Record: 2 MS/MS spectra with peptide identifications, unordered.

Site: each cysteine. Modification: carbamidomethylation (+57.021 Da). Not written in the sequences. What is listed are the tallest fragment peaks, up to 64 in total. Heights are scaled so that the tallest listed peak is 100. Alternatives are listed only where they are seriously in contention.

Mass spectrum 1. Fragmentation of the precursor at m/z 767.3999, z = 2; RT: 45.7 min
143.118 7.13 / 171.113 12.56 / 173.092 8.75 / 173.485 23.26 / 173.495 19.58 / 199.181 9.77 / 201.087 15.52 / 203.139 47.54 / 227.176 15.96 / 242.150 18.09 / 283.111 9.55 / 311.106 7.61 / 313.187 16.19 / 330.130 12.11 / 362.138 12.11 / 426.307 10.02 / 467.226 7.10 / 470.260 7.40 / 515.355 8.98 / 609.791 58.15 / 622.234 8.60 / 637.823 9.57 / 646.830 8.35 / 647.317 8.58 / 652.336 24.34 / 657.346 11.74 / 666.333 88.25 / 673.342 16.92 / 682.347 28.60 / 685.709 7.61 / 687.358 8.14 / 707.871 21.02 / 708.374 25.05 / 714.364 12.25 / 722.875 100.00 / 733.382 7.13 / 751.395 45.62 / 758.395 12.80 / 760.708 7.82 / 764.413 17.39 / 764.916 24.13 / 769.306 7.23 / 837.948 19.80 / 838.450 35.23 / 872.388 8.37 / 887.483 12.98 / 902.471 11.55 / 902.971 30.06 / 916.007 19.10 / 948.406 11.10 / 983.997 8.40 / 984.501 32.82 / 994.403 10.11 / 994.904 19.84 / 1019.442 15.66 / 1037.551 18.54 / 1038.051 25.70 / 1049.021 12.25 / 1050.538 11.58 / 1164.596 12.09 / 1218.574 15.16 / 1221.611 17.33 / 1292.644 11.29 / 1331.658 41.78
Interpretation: AVAAGNYDDAAKALLA
Probability correct: 99%
Cleavages seen: 11 of 15
Measured neutral mass: 1532.785 Da
Annotation: 203.139 is y2, 515.355 is y5, 887.483 is y9, 1050.538 is y10, 1164.596 is y11, 1221.611 is y12, 1292.644 is y13, 646.830 is y13^2, 682.347 is y14^2, 171.113 is b2, 242.150 is b3, 313.187 is b4, 647.317 is b7, 948.406 is b10, 1019.442 is b11, 1218.574 is b13, 609.791 is b13^2, 1331.658 is b14, 666.333 is b14^2, 722.875 is b15^2, 637.823 is y13-H2O^2, 673.342 is y14-H2O^2, 467.226 is b6-NH3, 714.364 is b15-NH3^2, 143.118 is a2, 758.395 is prec-H2O^2, 199.181 is int(LL-CO), 227.176 is int(LL), 426.307 is int(KALL)

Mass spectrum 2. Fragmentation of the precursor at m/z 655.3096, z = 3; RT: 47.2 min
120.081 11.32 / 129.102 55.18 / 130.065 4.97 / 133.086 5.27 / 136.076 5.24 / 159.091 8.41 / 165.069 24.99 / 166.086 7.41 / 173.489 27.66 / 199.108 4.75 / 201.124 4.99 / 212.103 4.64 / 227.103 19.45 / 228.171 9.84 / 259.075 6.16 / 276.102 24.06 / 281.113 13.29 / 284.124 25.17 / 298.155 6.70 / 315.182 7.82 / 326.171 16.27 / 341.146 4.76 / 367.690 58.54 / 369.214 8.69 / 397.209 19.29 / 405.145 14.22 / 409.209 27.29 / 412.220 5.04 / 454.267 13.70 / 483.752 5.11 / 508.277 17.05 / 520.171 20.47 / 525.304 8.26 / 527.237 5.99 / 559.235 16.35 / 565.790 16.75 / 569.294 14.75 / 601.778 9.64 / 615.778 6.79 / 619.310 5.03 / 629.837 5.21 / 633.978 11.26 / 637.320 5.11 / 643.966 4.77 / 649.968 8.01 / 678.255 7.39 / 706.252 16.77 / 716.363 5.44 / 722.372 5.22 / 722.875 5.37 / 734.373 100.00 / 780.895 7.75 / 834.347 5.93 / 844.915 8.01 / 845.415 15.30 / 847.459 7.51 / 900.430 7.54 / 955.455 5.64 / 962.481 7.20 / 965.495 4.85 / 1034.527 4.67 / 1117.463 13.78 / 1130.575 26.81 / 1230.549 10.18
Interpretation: M[Oxidation]QEDWKPADIPEVKDF
Probability correct: 99%
Cleavages seen: 13 of 15
Measured neutral mass: 1962.907 Da
Annotation: 166.086 is y1, 281.113 is y2, 409.209 is y3, 508.277 is y4, 637.320 is y5, 734.373 is y6, 367.690 is y6^2, 847.459 is y7, 962.481 is y8, 1130.575 is y10, 565.790 is y10^2, 629.837 is y11^2, 722.875 is y12^2, 844.915 is y14^2, 276.102 is b2, 405.145 is b3, 520.171 is b4, 706.252 is b5, 834.347 is b6, 1117.463 is b9, 559.235 is b9^2, 1230.549 is b10, 615.778 is b10^2, 619.310 is y5-H2O, 716.363 is y6-H2O, 900.430 is y15-NH3^2, 212.103 is b2-CH4SO, 259.075 is b2-NH3, 341.146 is b3-CH4SO, 678.255 is a5, 633.978 is prec-CH4SO^3, 199.108 is int(PE-CO), 227.103 is int(PE), 228.171 is int(VK), 284.124 is int(PAD), 315.182 is int(WK), 326.171 is int(DIP), 397.209 is int(PADI), 412.220 is int(KPAD), 454.267 is int(PEVK), 569.294 is int(PEVKD), 120.081 is immonium F, 159.091 is immonium W, 845.415 is y14^2 13C

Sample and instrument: Protein digestion was performed with trypsin. Fragmentation was carried out by HCD, with Orbitrap Fusion as the instrument.